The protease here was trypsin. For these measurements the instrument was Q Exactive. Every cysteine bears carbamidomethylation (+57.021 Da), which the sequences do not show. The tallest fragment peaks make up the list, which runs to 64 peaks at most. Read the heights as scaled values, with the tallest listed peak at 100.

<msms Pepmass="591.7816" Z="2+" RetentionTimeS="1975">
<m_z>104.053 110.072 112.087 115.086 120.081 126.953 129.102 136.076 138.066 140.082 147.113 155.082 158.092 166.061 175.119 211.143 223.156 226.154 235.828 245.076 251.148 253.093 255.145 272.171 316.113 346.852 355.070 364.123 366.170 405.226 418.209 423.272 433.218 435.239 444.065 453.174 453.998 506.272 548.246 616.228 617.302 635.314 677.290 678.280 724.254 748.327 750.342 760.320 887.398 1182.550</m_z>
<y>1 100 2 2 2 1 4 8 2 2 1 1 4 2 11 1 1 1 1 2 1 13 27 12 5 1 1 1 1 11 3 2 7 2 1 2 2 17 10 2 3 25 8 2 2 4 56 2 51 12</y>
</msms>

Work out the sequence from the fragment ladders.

Taking the precursor at m/z 591.7816 with its charge of 2+, we get a neutral mass of 1181.549 Da.

Starting from water plus a proton (19.018), the y series reads from the C-terminus:
y1 175.119: +156.101 = R
y2 272.171: +97.052 = P
y3 435.239: +163.068 = Y
y4 506.272: +71.033 = A
y5 635.314: +129.042 = E
y6 750.342: +115.028 = D
y7 887.398: +137.056 = H
End of the y ladder to MH+: 295.16 = unidentified residues

Reading from the N-terminal end, the b series starts at a proton (1.007):
b 433.218: +432.211 = unidentified residues
b 548.246: +115.028 = D
b 677.290: +129.044 = E
b 748.327: +71.037 = A
Last b -> MH+ - H2O (whole peptide): 416.22 = unidentified residues

What the steps support is [295.16]HDEAYPR; they leave the rest open.

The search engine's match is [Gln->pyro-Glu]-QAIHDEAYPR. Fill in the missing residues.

295.16 Da is [Gln->pyro-Glu]-QAI, whose residues add up to 295.153.
Whole peptide: calculated 1181.547 Da, measured 1181.549.

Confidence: confident, 99%
Peak assignments:
- Imm-H, 110.072
- Imm-R-NH3, 112.087
- Imm-Y, 136.076
- a2, 155.082
- y1-NH3, 158.092
- y1, 175.119
- internal-IH-CO, 223.156
- internal-DE, 245.076
- internal-IH, 251.148
- internal-HD, 253.093
- y2-NH3, 255.145
- y2, 272.171
- internal-DEA, 316.113
- a4, 405.226
- y3-NH3, 418.209
- b4, 433.218
- y3, 435.239
- internal-HDEA, 453.174
- y4, 506.272
- b5, 548.246
- y5-H2O, 617.302
- y5, 635.314
- b6, 677.290
- b7, 748.327
- y6, 750.342
- y7, 887.398
- parent, 1182.550